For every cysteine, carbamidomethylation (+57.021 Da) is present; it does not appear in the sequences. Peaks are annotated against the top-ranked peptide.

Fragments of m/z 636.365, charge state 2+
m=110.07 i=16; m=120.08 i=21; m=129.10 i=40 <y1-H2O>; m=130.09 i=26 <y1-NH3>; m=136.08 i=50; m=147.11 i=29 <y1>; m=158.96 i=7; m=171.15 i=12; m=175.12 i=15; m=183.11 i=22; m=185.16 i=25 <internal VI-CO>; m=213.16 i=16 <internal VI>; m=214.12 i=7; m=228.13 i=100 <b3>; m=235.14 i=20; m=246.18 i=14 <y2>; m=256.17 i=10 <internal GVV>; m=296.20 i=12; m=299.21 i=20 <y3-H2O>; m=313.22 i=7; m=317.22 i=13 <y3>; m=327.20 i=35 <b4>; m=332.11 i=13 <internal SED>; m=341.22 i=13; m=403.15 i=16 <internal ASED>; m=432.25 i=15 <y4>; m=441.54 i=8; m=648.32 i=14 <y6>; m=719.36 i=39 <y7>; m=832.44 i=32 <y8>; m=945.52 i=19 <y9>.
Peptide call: AGVVIIASEDAVK
Match confidence: 99%
Formula: C56H98N14O19; Theoretical neutral mass: 1270.7133 Da; Share of listed intensity explained: 69%; Bond coverage: 9 of 12; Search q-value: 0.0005; Residues whose order the peaks leave open: A1-V3, S8-E9

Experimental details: Biological source: Rattus norvegicus. The sample: method: nanoLC-MS/MS, data-dependent acquisition, label-free. Digestion protease: trypsin.